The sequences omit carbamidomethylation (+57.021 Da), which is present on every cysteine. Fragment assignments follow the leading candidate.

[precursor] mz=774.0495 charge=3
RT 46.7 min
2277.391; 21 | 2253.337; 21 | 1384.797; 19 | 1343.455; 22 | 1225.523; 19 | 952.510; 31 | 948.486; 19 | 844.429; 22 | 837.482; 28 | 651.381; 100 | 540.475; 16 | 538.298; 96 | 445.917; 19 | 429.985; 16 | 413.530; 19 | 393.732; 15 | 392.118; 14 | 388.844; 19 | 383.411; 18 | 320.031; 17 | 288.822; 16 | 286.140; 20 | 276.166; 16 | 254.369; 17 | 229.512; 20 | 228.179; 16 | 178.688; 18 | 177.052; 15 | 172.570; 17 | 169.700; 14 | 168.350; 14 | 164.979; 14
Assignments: y2 = 276.166, y4 = 538.298, y5 = 651.381, y7 = 837.482, y8 = 952.510, y14++ = 844.429, b3 = 286.140
Candidates: {"N[+0.9840]GIYSPHWNLNAN[+0.9840]SVIYVTR": "85%"}
Modified residues: deamidation on N1 and deamidation on N13
Elemental formula: C105H154N28O32
Error: -0.7 ppm
Share of listed intensity explained: 42%
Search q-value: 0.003
Neutral mass: 2319.127 Da
Stretches of unproven order: N1-I3, Y4-P6, H7-A12, S14-V15, Y17-V18, T19-R20

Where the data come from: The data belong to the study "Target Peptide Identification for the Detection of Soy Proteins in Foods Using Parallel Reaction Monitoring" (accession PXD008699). The sample material stems from Glycine max. Sample conditions: material: seed (soy ingredient); extract: Tris-HCl urea DTT PVPP buffer, tryptic digest. The proteins were cleaved with trypsin. Instrument: Q Exactive, HCD.